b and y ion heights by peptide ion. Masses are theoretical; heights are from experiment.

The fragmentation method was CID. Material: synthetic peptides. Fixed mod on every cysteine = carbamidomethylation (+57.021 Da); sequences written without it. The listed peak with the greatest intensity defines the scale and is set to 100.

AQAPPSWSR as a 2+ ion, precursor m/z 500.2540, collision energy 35
200.1030 = 35 (b2), 262.1510 = 2 (y2), 271.1401 = 38 (b3), 316.6612 = 5 (y5 2+), 365.1876 = 43 (y6 2+), 368.1928 = 1 (b4), 400.7061 = 15 (y7 2+), 448.2303 = 1 (y3)
465.2456 = 3 (b5), 632.3151 = 5 (y5), 729.3679 = 100 (y6), 738.3569 = 3 (b7), 800.4050 = 79 (y7)

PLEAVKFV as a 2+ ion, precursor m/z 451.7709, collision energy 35
211.1441 = 25 (b2), 265.1547 = 18 (y2), 340.1867 = 14 (b3), 393.2496 = 100 (y3), 411.2238 = 24 (b4), 492.3181 = 8 (y4), 510.2922 = 21 (b5), 563.3552 = 16 (y5)
638.3872 = 15 (b6), 692.3978 = 52 (y6), 785.4556 = 32 (b7), 805.4818 = 9 (y7)

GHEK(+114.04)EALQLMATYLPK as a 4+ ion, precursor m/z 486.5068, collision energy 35
147.1128 = 2 (y1), 195.0876 = 4 (b2), 244.1656 = 10 (y2), 260.6601 = 6 (y4 2+), 283.6377 = 3 (b4 2+), 293.8155 = 3 (b7 3+), 311.1840 = 10 (y5 2+), 324.1302 = 4 (b3)
336.5017 = 8 (b8 3+), 346.7025 = 7 (y6 2+), 348.1590 = 10 (b5 2+), 357.2496 = 16 (y3), 374.1964 = 12 (b9 3+), 383.6776 = 13 (b6 2+), 412.2227 = 11 (y7 2+), 417.8765 = 31 (b10 3+)
440.2196 = 21 (b7 2+), 441.5556 = 29 (b11 3+), 468.7648 = 63 (y8 2+), 475.2381 = 14 (b12 3+), 504.2489 = 36 (b8 2+), 520.3130 = 19 (y4), 529.5926 = 6 (b13 3+), 532.7941 = 2 (y9 2+)
540.6324 = 2 (y13 3+), 560.7909 = 100 (b9 2+), 566.2681 = 7 (b4), 567.2872 = 7 (b14 3+), 589.3361 = 5 (y10 2+), 599.6382 = 7 (b15 3+), 621.3607 = 24 (y5), 624.8547 = 3 (y11 2+)
626.3112 = 36 (b10 2+), 629.3329 = 9 (y15 3+), 661.8297 = 15 (b11 2+), 689.3760 = 3 (y12 2+), 692.3978 = 44 (y6), 695.3107 = 4 (b5), 712.3536 = 11 (b12 2+), 766.3478 = 2 (b6)
793.8852 = 2 (b13 2+), 823.4382 = 5 (y7), 879.4319 = 1 (b7)

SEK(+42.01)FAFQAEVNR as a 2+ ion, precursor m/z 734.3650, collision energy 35
289.1619 = 22 (y2), 387.1874 = 41 (b3), 388.2303 = 37 (y3), 517.2729 = 50 (y4), 534.2559 = 24 (b4), 588.3100 = 65 (y5), 605.2930 = 34 (b5), 626.3276 = 86 (y10 2+)
647.3091 = 1 (b11 2+), 690.8489 = 3 (y11 2+), 716.3686 = 74 (y6), 752.3614 = 21 (b6), 863.4370 = 100 (y7), 880.4199 = 26 (b7), 934.4741 = 95 (y8), 951.4570 = 33 (b8)
1080.4996 = 31 (b9), 1081.5425 = 90 (y9), 1179.5681 = 32 (b10), 1251.6481 = 6 (y10), 1293.6110 = 11 (b11)

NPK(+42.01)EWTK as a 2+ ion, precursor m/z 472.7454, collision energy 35
147.1128 = 3 (y1), 212.1030 = 2 (b2), 248.1605 = 4 (y2), 367.1976 = 7 (y5 2+), 382.2085 = 5 (b3), 415.7240 = 100 (y6 2+), 434.2398 = 22 (y3), 511.2511 = 3 (b4)
563.2824 = 15 (y4), 697.3304 = 3 (b5), 733.3879 = 10 (y5), 798.3781 = 5 (b6), 830.4407 = 2 (y6)

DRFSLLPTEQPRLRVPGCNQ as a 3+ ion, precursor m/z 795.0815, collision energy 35
575.2242 = 33 (y5), 598.8195 = 7 (y10 2+), 619.3198 = 7 (b5), 662.8488 = 47 (y11 2+), 674.2927 = 13 (y6), 720.8834 = 13 (b12 2+), 727.3701 = 7 (y12 2+), 732.4039 = 40 (b6)
777.4254 = 20 (b13 2+), 777.8939 = 7 (y13 2+), 826.4203 = 47 (y14 2+), 830.3937 = 7 (y7), 882.9623 = 73 (y15 2+), 930.5043 = 7 (b8), 939.5043 = 27 (y16 2+), 943.4778 = 13 (y8)
983.0204 = 53 (y17 2+), 1056.5546 = 100 (y18 2+), 1059.5470 = 47 (b9), 1062.0626 = 13 (b18 2+), 1119.0840 = 7 (b19 2+), 1187.6055 = 7 (b10)

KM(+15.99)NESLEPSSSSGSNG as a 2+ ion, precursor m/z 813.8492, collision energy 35
421.1678 = 2 (y5), 508.1998 = 3 (y6), 519.2231 = 3 (b4), 595.2318 = 3 (y7), 606.2552 = 2 (b5), 682.2639 = 2 (y8), 719.3392 = 24 (b6), 776.3332 = 9 (b15 2+)
779.3166 = 100 (y9), 848.3818 = 93 (b7), 908.3592 = 17 (y10), 945.4346 = 2 (b8), 1021.4432 = 2 (y11), 1032.4667 = 4 (b9), 1108.4753 = 5 (y12), 1119.4987 = 5 (b10)
1206.5306 = 4 (b11), 1293.5627 = 3 (b12), 1350.5842 = 1 (b13), 1351.5608 = 2 (y14), 1437.6162 = 1 (b14)

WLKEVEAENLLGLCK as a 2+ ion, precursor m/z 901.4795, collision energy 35
300.1707 = 4 (b2), 307.1435 = 11 (y2), 420.2275 = 5 (y3), 428.2656 = 6 (b3), 477.2490 = 32 (y4), 509.2735 = 2 (y9 2+), 550.2745 = 2 (b9 2+), 557.3082 = 30 (b4)
573.7948 = 1 (y10 2+), 590.3331 = 19 (y5), 623.3290 = 6 (y11 2+), 656.3766 = 23 (b5), 663.3586 = 2 (b11 2+), 687.8503 = 2 (y12 2+), 691.8694 = 3 (b12 2+), 703.4171 = 19 (y6)
748.4114 = 4 (b13 2+), 751.8978 = 100 (y13 2+), 785.4192 = 26 (b6), 808.4398 = 14 (y14 2+), 817.4600 = 31 (y7), 828.4267 = 9 (b14 2+), 856.4564 = 23 (b7), 946.5026 = 31 (y8)
985.4989 = 16 (b8), 1017.5397 = 60 (y9), 1099.5419 = 7 (b9), 1146.5823 = 86 (y10), 1212.6259 = 16 (b10), 1245.6508 = 69 (y11), 1325.7100 = 37 (b11), 1374.6934 = 66 (y12)
1382.7314 = 8 (b12), 1495.8156 = 27 (b13), 1502.7883 = 15 (y13), 1615.8723 = 1 (y14), 1655.8462 = 4 (b14)

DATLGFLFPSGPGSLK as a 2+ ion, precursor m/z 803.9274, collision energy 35
288.1190 = 1 (b3), 401.2031 = 2 (b4), 458.2245 = 2 (b5), 501.3031 = 3 (y5), 558.3246 = 6 (y6), 603.8295 = 2 (y12 2+), 605.2930 = 8 (b6), 645.3566 = 3 (y7)
660.3715 = 6 (y13 2+), 710.8954 = 7 (y14 2+), 718.3770 = 29 (b7), 742.4094 = 100 (y8), 746.4139 = 3 (y15 2+), 865.4454 = 36 (b8), 889.4778 = 74 (y9), 962.4982 = 2 (b9)
1002.5618 = 30 (y10), 1049.5303 = 3 (b10), 1106.5516 = 2 (b11), 1149.6302 = 10 (y11), 1206.6517 = 18 (y12), 1347.6580 = 2 (b14), 1460.7421 = 2 (b15)